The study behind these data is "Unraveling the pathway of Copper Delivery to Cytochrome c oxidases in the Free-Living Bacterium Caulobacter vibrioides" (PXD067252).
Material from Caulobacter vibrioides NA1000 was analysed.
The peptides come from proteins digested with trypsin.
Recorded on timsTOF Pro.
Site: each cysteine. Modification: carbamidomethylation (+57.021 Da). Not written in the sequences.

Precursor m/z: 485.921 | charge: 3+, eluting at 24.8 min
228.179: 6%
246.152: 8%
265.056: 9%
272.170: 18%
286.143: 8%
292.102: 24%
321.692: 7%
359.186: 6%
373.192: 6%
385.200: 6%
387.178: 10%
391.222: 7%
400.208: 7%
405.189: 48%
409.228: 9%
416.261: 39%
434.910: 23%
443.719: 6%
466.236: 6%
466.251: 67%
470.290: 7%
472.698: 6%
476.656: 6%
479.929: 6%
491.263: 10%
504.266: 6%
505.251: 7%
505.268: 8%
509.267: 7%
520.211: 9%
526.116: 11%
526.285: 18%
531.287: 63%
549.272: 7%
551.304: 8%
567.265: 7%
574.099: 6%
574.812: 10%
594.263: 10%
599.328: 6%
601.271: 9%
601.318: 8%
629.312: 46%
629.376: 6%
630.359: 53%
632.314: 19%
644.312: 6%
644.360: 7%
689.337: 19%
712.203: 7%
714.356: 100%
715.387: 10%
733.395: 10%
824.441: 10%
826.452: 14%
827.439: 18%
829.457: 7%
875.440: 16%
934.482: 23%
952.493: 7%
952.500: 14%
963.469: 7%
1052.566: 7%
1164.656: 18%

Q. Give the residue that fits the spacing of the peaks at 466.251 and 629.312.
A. Measured gap 163.061 versus residue mass 163.063: a match to tyrosine (Y).

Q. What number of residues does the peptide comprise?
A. Its length is 12 residues.

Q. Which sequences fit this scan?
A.
#1 LRPMTDIYGHPR 99%

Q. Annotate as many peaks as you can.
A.
* 272.170 = y2
* 409.228 = y3
* 466.251 = y4
* 629.312 = y5
* 599.328 = b5
* 714.356 = b6
* 827.439 = b7
* 632.314 = b11-H2O^2+
* 385.200 = int(RPM)

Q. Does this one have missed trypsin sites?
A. Zero.

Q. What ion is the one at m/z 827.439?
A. The peak at m/z 827.439 belongs to b7, i.e. the first 7 residues (LRPMTDI), charge 1+.